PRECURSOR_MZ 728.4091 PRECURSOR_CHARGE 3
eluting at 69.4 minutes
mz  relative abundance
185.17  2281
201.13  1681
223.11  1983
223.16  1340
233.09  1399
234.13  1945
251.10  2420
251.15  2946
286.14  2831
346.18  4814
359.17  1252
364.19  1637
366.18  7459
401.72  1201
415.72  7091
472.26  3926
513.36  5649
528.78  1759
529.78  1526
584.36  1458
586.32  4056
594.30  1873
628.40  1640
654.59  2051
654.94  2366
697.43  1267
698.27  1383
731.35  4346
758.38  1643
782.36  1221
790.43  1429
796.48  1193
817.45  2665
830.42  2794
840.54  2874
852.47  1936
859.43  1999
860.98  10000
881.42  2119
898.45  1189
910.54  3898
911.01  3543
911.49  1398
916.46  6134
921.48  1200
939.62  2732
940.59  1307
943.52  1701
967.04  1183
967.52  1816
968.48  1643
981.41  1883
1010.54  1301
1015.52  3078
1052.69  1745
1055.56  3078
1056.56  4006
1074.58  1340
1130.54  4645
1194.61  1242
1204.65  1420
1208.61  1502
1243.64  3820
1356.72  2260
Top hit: YSLVSGGTDNHLVLVDLRPK [90%]
Modifications: none
Molecular formula: C97H159N27O30
Monoisotopic mass: 2182.1746 Da
Bonds covered: 9 of 19
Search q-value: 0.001
Specificity: one end was not made by the enzyme
Residues whose order the peaks leave open: Y1-S2, G6-H11, L14-V15, L17-K20
Ion assignments: 223.11: a2; 233.09: b2-18; 251.10: b2; 346.18: b3-18; 364.19: b3; 513.36: y4; 628.40: y5; 817.45: y15^2+; 840.54: y7; 852.47: y16-17^2+; 860.98: y16^2+; 939.62: y8; 967.04: y18^2+; 1010.54: b19-17^2+; 1052.69: y9

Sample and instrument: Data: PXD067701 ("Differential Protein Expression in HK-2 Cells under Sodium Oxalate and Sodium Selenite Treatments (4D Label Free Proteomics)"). This sample is of Homo sapiens origin. Conditions of this sample: strain: HK-2; material: cells. Proteolysis was carried out with trypsin. Note that the data were acquired on Q Exactive with HCD fragmentation.